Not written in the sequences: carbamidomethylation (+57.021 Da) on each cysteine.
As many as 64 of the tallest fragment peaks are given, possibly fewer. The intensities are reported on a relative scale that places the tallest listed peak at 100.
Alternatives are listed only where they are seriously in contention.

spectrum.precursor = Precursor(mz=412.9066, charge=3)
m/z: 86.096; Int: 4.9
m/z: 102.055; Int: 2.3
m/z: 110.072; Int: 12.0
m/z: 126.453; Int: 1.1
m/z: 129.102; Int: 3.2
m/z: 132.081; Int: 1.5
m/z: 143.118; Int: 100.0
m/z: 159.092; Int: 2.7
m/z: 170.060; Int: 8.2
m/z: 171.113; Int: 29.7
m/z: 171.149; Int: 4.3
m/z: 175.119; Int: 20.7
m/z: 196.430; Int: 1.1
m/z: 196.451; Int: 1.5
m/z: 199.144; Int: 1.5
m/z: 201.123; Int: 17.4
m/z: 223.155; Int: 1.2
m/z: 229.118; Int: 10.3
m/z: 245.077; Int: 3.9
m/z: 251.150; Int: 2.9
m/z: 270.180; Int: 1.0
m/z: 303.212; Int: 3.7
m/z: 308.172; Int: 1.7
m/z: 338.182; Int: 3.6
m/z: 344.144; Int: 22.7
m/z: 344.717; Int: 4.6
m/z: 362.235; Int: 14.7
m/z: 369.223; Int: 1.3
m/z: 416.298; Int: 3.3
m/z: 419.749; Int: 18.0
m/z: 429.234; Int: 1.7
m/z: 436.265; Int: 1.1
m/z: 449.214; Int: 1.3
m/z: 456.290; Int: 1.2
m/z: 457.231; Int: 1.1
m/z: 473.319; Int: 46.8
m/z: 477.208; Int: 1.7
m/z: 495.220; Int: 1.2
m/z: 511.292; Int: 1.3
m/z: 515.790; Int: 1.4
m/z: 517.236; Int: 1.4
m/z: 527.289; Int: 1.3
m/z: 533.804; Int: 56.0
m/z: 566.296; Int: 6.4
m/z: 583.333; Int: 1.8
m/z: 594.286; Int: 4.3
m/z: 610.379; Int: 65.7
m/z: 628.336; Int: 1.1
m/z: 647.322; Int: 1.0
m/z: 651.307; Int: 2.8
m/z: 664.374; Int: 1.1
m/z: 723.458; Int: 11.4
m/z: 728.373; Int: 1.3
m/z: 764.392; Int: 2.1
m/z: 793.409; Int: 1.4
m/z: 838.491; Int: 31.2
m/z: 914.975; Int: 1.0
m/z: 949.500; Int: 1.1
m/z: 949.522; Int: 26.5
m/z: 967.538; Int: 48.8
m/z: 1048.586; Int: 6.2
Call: AVVEDLHGLKR
Estimated confidence: confident, 99%
Could also be: nothing close
Molecular formula: C54H93N17O16
Calculated monoisotopic mass: 1235.6986 Da
Matched intensity: 91%
Bonds covered: 10 of 10
Taxon: Sordaria macrospora
Precursor neutral mass: 1235.698 Da
Order not shown by the fragments: none
Fragment assignments: imm L/I (86.10), imm E (102.06), imm H (110.07), a2 (143.12), b2 (171.11), internal VV-28 (171.15), y1 (175.12), internal VV (199.14), internal VE-28 (201.12), internal LH-28 (223.16), internal VE (229.12), internal ED (245.08), internal LH (251.15), b3 (270.18), y2 (303.21), internal LHG (308.17), internal VED (344.14), y6(2+) (362.24), y3 (416.30), y7(2+) (419.75), internal HGLK (436.27), y4-17 (456.29), internal VEDL (457.23), y4 (473.32), internal EDLH (495.22), y9(2+) (533.80), y10(2+) (583.33), y5 (610.38), y6 (723.46), b7 (764.39), y7 (838.49), y8-18 (949.52), y8 (967.54), y9-18 (1048.59)

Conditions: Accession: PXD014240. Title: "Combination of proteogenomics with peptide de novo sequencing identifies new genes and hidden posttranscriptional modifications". The origin of the sample is Sordaria macrospora. The sample: strain: R19027 (wild type); genotype: wild type; genome: PRJNA391581; material: mycelium; time: 7 days; medium: BMM liquid medium; method: trypsin digestion, pH 8. The proteins had been digested by trypsin.